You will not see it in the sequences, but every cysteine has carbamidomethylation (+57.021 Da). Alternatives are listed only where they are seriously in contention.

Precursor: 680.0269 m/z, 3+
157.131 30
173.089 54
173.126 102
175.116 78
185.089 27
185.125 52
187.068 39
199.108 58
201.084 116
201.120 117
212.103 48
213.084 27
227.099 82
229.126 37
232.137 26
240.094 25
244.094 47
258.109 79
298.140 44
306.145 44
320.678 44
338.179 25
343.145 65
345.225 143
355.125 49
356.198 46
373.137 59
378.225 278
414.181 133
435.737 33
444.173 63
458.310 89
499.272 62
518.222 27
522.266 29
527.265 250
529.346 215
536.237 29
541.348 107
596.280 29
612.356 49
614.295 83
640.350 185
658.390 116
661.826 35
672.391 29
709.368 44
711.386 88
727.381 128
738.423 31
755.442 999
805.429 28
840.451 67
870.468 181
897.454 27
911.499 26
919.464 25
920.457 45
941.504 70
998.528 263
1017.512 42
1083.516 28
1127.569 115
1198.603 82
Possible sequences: {"LSPGGMALLAEGADPEALGLR": "confident, 99%"}
Modifications: none
Molecular formula: C88H148N24O29S
Monoisotopic mass: 2037.0565 Da
Mass error: +1.2 ppm
Matched intensity: 69%
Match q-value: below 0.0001
Source protein: UDP-3-O-acylglucosamine N-acyltransferase (lpxD, A1B1F2)
Stretches of unproven order: L1-S2, P3-A7, G19-L20
Fragment ions: a2 173.13, y1 175.12, b2 201.12, internal PGG 212.10, internal GAD 244.09, internal AEG 258.11, internal PEA 298.14, internal PGGM 343.15, y3 345.23, internal EGAD 373.14, y7++ 378.23, internal PGGMA 414.18, y8++ 435.74, y4 458.31, internal PGGMAL 527.27, y5 529.35, b7-H2O 596.28, b7 614.30, y6 658.39, b8-H2O 709.37, b8 727.38, y7-NH3 738.42, y7 755.44, y8 870.47, b10 911.50, y9 941.50, y10 998.53, y11 1127.57, y12 1198.60

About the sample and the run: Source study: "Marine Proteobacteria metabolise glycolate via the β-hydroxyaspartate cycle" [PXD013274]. Sample source (organism): Paracoccus denitrificans PD1222. The study asks how marine Proteobacteria assimilate glyoxylate derived from glycolate, and proposes the β-hydroxyaspartate cycle. The proteome of Paracoccus denitrificans grown on glycolate was compared with growth on succinate, with four replicate cultures per carbon source. Experimental condition: strain: PD1222; material: cells; time: mid-exponential phase; extract: SDS lysate, tryptic peptides (SP3). Proteins were cut into peptides with trypsin. Instrument | Q Exactive.